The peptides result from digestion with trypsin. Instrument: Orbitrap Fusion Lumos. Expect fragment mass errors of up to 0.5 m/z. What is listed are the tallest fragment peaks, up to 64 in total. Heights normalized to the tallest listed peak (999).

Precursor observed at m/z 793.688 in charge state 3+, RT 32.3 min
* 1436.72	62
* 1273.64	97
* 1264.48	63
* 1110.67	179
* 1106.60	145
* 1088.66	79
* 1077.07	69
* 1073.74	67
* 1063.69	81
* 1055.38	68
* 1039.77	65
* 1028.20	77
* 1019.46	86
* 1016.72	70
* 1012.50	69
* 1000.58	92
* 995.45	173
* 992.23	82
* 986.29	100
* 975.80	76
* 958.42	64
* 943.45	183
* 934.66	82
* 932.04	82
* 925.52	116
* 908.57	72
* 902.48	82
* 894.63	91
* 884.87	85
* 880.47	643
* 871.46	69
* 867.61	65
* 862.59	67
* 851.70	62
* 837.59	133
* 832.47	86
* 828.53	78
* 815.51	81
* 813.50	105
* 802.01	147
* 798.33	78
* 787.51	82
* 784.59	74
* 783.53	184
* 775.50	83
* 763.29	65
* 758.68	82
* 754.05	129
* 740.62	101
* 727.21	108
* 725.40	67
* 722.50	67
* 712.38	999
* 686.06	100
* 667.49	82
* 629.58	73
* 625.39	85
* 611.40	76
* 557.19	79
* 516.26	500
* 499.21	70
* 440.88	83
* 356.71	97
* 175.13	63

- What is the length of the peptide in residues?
  Its length is 20 residues.

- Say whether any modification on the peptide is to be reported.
  No modification to report.

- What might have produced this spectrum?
  SAVQDQWQYYDDPAPVPEDR
Confidence: firm, 99%

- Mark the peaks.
  175.13 -> y1; 356.71 -> y6(2+); 440.88 -> y8(2+); 499.21 -> y4-17; 516.26 -> y4; 611.40 -> b6-18; 712.38 -> y6; 798.33 -> b7-17; 815.51 -> b7; 862.59 -> y8-18; 880.47 -> y8; 925.52 -> b8-18; 943.45 -> b8; 995.45 -> y9; 1106.60 -> b9; 1110.67 -> y10; 1273.64 -> y11; 1436.72 -> y12

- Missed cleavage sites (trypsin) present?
  Missed sites: 0.

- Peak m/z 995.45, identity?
  m/z 995.45 is due to y9, that is, the last 9 residues (DPAPVPEDR), charge 1+.

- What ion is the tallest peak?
  m/z 712.38 is assigned as y6, that is, the last 6 residues (PVPEDR), charge 1+.

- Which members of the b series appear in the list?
  b7, b8 and b9.